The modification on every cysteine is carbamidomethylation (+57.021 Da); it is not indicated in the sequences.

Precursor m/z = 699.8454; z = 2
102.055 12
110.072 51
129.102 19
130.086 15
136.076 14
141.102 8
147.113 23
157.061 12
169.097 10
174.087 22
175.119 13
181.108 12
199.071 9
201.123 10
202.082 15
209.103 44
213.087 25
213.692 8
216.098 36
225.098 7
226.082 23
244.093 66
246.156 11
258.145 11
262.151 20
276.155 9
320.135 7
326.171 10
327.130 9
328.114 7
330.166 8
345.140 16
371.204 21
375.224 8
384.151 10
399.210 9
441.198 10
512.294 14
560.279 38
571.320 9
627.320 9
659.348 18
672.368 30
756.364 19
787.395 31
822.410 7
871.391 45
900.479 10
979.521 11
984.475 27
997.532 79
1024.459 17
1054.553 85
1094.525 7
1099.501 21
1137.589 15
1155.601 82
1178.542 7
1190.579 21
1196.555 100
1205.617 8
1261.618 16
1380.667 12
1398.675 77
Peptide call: NETGPLDTSISHK - 99%
Mods: none; Formula: C58H95N17O23; Error: -1.7 ppm; Explained intensity: 48%; Backbone bonds with an ion: 9 of 12; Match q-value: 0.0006; Neutral mass: 1397.676 Da; Residues whose order the peaks leave open: N1-E2, S9-I10, S11-H12
Explained peaks: 147.11 y(1); 371.20 y(3); 571.32 y(5); 672.37 y(6); 787.40 y(7); 900.48 y(8); 997.53 y(9); 1054.55 y(10); 1155.60 y(11); 244.09 b(2); 345.14 b(3); 129.10 y(1)-H2O; 130.09 y(1)-NH3; 979.52 y(9)-H2O; 1137.59 y(11)-H2O; 226.08 b(2)-H2O; 327.13 b(3)-H2O; 328.11 b(3)-NH3; 384.15 b(4)-H2O; 216.10 a(2); 201.12 internal SI; 225.10 internal SH; 326.17 internal PLD; 330.17 internal LDT; 102.06 Imm-E; 110.07 Imm-H

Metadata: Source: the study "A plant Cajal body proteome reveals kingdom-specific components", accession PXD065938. Sample species: Nicotiana benthamiana. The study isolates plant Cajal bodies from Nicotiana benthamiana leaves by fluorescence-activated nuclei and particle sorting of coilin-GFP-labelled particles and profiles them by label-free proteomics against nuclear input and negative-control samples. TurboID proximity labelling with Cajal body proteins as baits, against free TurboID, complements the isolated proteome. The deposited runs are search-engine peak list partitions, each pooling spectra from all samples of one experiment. Experimental condition: material: leaf; extract: streptavidin-enriched biotinylated proteins; treatment: biotin labelling; method: Q Exactive HF, top7; pooled peak list. Digested with trypsin. Multiply charged fragments may be listed at their singly charged m/z, since the data were charge-deconvoluted.